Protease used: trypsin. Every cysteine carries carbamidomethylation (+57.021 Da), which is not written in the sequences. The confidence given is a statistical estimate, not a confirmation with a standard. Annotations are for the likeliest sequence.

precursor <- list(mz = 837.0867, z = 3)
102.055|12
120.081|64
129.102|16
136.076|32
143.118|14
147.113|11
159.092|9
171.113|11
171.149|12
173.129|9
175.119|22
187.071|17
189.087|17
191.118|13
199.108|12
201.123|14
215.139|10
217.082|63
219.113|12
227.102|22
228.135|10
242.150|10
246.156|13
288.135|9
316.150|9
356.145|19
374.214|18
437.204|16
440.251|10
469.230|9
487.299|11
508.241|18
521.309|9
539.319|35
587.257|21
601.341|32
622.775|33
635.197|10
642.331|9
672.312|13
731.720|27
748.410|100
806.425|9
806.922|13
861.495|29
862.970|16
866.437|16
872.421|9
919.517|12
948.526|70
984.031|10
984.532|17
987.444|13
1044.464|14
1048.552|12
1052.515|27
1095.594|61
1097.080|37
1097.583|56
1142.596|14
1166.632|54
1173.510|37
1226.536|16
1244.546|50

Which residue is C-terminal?
Residue: arginine (R).

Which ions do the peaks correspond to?
102.055 immonium E, 120.081 immonium F, 171.113 a2, 173.129 internal SI-CO, 175.119 y1, 187.071 internal GE, 191.118 internal AF-CO, 199.108 b2, 201.123 internal SI, 219.113 internal AF, 228.135 a3, 242.150 internal LQ, 246.156 y2, 374.214 y3, 440.251 b5, 487.299 y4, 521.309 b6-H2O, 539.319 b6, 601.341 y5, 748.410 y6, 861.495 y7, 872.421 b9, 948.526 y8, 987.444 b10, 1044.464 b11, 1095.594 y9, 1166.632 y10, 1173.510 b12, 1226.536 b13-H2O, 1244.546 b13

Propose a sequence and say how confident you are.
{"TPGALVSMDDGEAVAFSIFNLQAR": 0.98}

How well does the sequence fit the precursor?
By calculation the m/z is 837.0846, which means an error of +2.5 ppm.

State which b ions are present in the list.
b2, b5, b6, b9, b10, b11, b12 and b13.

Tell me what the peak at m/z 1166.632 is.
m/z 1166.632 represents y10, namely the last 10 residues (AFSIFNLQAR), charge 1+.

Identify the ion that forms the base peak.
The peak at m/z 748.410 is assigned to y6, which represents the last 6 residues (FNLQAR), charge 1+.